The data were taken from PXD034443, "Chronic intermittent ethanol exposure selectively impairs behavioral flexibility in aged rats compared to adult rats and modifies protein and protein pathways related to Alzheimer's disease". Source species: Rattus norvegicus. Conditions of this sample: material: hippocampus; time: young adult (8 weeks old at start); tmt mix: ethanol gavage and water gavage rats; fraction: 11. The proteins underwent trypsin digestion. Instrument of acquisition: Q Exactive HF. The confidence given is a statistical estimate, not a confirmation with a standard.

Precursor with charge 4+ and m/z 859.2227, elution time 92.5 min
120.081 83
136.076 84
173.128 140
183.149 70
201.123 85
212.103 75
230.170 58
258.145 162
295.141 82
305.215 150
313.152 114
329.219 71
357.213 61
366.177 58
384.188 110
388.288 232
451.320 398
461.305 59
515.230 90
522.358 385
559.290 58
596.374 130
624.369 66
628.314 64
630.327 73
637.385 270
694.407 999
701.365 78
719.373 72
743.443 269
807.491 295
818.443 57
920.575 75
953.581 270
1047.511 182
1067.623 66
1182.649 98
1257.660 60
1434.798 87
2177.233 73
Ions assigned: 451.320 [y1 +K(tmtpro)], 522.358 [y2 +A], 637.385 [y3 +D], 694.407 [y4 +G], 807.491 [y5 +L], 920.575 [y6 +L], 1434.798 [y11], 2177.233 [y14 +FYK(tmtpro)], 201.123 [b2 +SL], 258.145 [b3 +G], 357.213 [b4 +V], 719.373 [b8], 818.443 [b9 +V], 1047.511 [b11 +DN], 1257.660 [b13 +PI], 559.290 [b6-18], 630.327 [b7-18], 701.365 [b8-18], 173.128 [a2], 329.219 [a4], 212.103 [NP internal], 295.141 [PNT-18 internal], 313.152 [PNT internal], 384.188 [PNTA internal], 515.230 [PNTAM internal], 596.374 [YK(tmtpro) internal], 628.314 [PNTAML internal], 743.443 [FYK(tmtpro) internal], 953.581 [PIFYK(tmtpro) internal], 120.081 [immonium F], 136.076 [immonium Y], 305.215 [cleaved tag]
Possible identities:
1. SLGVGYAAVDNPIFYK(tmtpro)PNTAMLLGDAK(tmtpro): 99%
Mods: a TMTpro tag on K16 and a TMTpro tag on K27
Mass error: +0.1 ppm
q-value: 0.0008
Protein: proton-translocating NAD(P)(+) transhydrogenase (Nnt, A0A8I6A0P0)
Protein's organism: Rattus norvegicus